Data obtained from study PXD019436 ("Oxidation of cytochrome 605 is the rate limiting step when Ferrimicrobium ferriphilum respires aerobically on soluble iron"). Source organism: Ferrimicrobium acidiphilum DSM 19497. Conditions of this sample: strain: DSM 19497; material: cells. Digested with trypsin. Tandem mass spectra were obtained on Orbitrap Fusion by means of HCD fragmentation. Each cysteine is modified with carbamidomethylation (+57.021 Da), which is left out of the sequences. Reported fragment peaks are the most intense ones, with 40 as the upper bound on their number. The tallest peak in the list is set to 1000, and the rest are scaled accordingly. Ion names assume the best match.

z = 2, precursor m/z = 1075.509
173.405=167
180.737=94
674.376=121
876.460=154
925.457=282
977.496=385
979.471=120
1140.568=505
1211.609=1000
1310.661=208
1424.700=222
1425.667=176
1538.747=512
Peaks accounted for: y11 = 1211.609, y14 = 1538.747, y10 = 1140.568, y9 = 977.496, y17^2 = 925.457, y13 = 1424.700, y12 = 1310.661, y8 = 876.460
Ranked matches:
- DANPDVNNVAYTTTSNQLGR, probability 0.90
Modified residues: none
Formula: C88H140N28O35
Matched intensity: 83%
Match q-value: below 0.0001
Neutral mass: 2149.003 Da
Peptide ends: one end was not made by the enzyme